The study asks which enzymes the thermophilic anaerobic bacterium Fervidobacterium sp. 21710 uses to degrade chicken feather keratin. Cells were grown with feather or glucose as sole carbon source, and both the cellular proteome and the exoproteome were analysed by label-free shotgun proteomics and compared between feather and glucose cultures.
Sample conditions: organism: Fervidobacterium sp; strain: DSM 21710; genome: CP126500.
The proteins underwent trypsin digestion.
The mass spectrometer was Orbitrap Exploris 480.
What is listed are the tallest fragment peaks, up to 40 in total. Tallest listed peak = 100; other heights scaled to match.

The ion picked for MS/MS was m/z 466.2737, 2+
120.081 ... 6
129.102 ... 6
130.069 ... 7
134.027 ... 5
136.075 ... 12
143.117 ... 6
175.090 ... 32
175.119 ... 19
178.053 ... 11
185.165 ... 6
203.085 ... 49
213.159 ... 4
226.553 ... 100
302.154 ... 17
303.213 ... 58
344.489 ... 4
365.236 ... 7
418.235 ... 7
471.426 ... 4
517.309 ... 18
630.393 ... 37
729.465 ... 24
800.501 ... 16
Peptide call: MAVLVDKR
Assignment confidence: 99%
Modifications: none; Elemental formula: C40H74N12O11S; Theoretical neutral mass: 930.5321 Da; Precursor error: +0.8 ppm; Neutral mass: 930.533 Da; Stretches of unproven order: none
Fragment ions:
| m/z | ion |
|---|---|
| 175.090 | a2+ |
| 175.119 | y1+ |
| 185.165 | int. VL-CO |
| 203.085 | b2+ |
| 213.159 | int. VL |
| 302.154 | b3+ |
| 303.213 | y2+ |
| 365.236 | y6++ |
| 418.235 | y3+ |
| 517.309 | y4+ |
| 630.393 | y5+ |
| 729.465 | y6+ |
| 800.501 | y7+ |